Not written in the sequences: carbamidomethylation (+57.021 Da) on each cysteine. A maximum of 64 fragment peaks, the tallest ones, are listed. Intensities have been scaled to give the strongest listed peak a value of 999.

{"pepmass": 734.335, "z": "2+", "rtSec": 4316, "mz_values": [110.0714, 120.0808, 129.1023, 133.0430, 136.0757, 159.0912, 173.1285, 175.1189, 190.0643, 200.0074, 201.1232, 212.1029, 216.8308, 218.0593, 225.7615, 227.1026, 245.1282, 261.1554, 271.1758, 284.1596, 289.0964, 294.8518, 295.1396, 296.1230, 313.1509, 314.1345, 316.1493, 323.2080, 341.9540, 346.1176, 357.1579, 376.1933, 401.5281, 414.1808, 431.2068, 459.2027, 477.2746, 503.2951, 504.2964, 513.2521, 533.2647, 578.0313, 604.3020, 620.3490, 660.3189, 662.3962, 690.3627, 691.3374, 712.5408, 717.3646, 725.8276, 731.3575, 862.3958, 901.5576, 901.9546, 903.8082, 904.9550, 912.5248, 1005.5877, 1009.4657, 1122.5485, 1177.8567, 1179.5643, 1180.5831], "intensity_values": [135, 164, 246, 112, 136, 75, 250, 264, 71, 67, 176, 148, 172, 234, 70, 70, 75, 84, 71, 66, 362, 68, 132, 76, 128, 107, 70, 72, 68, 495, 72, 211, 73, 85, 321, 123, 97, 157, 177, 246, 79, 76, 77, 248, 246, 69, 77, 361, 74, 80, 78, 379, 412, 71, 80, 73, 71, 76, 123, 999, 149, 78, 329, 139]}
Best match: CGAGIFMAFHSNR, 99%
PTMs: only the fixed ones; Calculated monoisotopic mass: 1466.6547 Da; Explained intensity: 52%; Bonds covered: 10 of 12; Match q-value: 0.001; Organism: Phaffia rhodozyma; Observed mass: 1466.655 Da; Residues whose order the peaks leave open: C1-G2, S11-N12
Peak annotations: 1009.47 y8 | 346.12 b4 | 862.40 y7 | 731.36 y6 | 289.10 b3 | 1179.56 y10 | 431.21 a5 | 175.12 y1 | 660.32 y5 | 513.25 y4 | 218.06 b2 | 376.19 y3 | 120.08 imm. F | 1122.55 y9 | 110.07 imm. H | 459.20 b5 | 133.04 a1 | 725.83 prec-NH3++ | 190.06 a2

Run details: Sample from Phaffia rhodozyma. Proteins were extracted from 12 h cultures in urea buffer, alkylated with iodoacetamide, digested with trypsin and desalted on C18. K-ε-GG peptides were enriched by antibody. Analysis used nanoLC C18 on a Q Exactive HF-X in positive mode, DDA top20 with HCD. enzyme=trypsin. Fragmentation by HCD; spectra measured on Q Exactive HF-X.